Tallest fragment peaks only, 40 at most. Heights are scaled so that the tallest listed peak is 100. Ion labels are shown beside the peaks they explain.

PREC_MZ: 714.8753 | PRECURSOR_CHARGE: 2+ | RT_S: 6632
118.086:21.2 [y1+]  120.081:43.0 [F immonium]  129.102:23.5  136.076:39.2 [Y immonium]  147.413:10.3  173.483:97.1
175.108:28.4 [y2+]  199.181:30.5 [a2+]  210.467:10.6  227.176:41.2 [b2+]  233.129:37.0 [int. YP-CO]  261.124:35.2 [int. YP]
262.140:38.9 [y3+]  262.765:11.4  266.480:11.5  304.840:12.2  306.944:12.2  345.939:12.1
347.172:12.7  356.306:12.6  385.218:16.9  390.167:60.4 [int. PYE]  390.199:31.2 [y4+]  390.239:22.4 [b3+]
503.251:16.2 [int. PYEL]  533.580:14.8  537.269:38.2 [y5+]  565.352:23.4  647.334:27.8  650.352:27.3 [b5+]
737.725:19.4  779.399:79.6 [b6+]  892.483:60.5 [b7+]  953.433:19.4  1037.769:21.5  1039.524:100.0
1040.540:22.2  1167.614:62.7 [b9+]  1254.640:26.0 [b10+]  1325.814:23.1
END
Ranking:
1. ILYPYELFQSGV, probability 99%
Mods: none | Molecular formula: C70H101N13O19 | Calculated monoisotopic mass: 1427.7337 Da | Precursor mass error: +1.7 ppm | Share of listed intensity explained: 59% | Backbone bonds with an ion: 9 of 11 | From protein: Lysine-specific demethylase 5A (KDM5A, P29375) | Protein's organism: Homo sapiens | Neutral mass: 1427.736 Da

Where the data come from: The material is from Homo sapiens. Conditions of this sample: run type: fraction series; strain: SK-N-MC expressing HLA-A*02:01; material: cells; health: Ewing sarcoma; treatment: untreated; extract: HLA class I peptides (bb7.2 immunoprecipitation); fraction: 5. Which protease was used? None; the peptides were measured undigested. Spectra were acquired on Orbitrap Fusion.